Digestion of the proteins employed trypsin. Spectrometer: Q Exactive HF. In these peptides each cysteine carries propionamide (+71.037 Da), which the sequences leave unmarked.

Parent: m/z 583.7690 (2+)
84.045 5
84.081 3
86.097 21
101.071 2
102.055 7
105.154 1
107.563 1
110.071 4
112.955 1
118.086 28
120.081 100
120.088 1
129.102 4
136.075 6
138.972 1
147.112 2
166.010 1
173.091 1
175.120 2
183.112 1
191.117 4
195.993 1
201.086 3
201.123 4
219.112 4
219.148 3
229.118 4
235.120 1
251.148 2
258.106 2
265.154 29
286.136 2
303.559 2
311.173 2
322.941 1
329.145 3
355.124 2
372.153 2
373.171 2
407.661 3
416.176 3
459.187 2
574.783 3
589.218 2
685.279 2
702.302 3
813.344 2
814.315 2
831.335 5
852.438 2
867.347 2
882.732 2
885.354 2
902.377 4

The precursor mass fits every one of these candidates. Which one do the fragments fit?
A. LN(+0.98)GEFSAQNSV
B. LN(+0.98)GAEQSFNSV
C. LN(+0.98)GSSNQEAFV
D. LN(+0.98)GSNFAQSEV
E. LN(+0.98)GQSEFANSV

Which one? C, LN(+0.98)GSSNQEAFV.

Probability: 98%
Fragment matches: 120.081 (immonium F), 265.154 (y2), 118.086 (y1), 86.097 (immonium L/I), 102.055 (immonium E), 84.045 (immonium E-H2O), 831.335 (b8), 229.118 (b2), 219.112 (int AF), 191.117 (int AF-CO), 902.377 (b9), 201.123 (a2), 702.302 (b7), 329.145 (int QEA), 201.086 (int EA), 101.071 (immonium Q), 685.279 (b7-NH3), 813.344 (b8-H2O), 814.315 (b8-NH3), 885.354 (b9-NH3), 372.153 (int NQE), 373.171 (b4), 258.106 (int QE), 286.136 (b3), 173.091 (int EA-CO)